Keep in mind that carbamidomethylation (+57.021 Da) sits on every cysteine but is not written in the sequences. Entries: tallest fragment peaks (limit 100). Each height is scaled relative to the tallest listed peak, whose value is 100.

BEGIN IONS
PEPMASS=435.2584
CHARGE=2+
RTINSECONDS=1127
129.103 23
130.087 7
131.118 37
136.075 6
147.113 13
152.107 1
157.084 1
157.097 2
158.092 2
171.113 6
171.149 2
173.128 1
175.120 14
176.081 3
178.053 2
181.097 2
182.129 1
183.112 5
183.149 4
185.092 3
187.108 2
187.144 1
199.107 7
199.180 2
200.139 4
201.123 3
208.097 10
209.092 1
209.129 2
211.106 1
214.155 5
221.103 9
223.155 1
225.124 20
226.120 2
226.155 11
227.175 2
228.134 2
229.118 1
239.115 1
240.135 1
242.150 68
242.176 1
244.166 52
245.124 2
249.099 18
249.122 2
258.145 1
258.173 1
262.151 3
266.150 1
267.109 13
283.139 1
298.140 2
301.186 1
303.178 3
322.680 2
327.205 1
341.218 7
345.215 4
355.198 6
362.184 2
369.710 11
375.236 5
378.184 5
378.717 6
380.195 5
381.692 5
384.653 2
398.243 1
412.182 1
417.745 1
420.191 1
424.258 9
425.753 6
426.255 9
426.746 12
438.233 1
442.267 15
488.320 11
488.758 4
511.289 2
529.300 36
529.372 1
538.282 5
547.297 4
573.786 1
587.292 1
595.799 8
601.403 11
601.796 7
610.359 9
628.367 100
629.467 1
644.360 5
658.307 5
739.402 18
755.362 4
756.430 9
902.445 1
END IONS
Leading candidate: LQVSPTPK (prob. 99%)
Mods: none
Molecular formula: C39H68N10O12
Monoisotopic mass: 868.5018 Da
Bonds covered: 7 of 7
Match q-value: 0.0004
Source protein: Putative uncharacterized protein DDB_G0288137 (DDB_G0288137, Q54JD2)
Observed mass: 868.502 Da
Identified fragments: {"y(1)-H2O": 129.10, "y(1)-NH3": 130.09, "y(1)": 147.11, "int(PT-CO)": 171.11, "int(PT-H2O)": 181.10, "int(SP)": 185.09, "int(VS)": 187.11, "int(PT)": 199.11, "int(QV-CO)": 200.14, "a(2)": 214.16, "b(2)-NH3": 225.12, "y(2)-H2O": 226.16, "int(QV)": 228.13, "b(2)": 242.15, "y(2)": 244.17, "y(3)-H2O": 327.21, "b(3)": 341.22, "y(3)": 345.22, "y(7)-H2O²⁺": 369.71, "y(7)²⁺": 378.72, "y(4)-H2O": 424.26, "prec-H2O²⁺": 426.26, "prec-NH3²⁺": 426.75, "y(4)": 442.27, "y(5)-H2O": 511.29, "y(5)": 529.30, "y(6)-H2O": 610.36, "y(6)": 628.37, "y(7)-NH3": 739.40, "y(7)": 756.43}
Another precursor seems to contribute: VGDKEEPIMQR/3 at m/z 434.56, with b(2) 157.10, y(1) 175.12, y(2) 303.18, y(5) 644.36, b(6) 658.31, b(7) 755.36, y(7) 902.45

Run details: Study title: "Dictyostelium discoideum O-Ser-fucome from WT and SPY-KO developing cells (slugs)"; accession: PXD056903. Organism: Dictyostelium discoideum. Sample details: strain: AX3; genotype: wild type; treatment: immunoprecipitation with anti-O-Ser-fucose antibody; extract: anti-FOS immunoprecipitate. Digestion was done with trypsin. Peptides were fragmented with HCD and the spectra were recorded on Q Exactive Plus.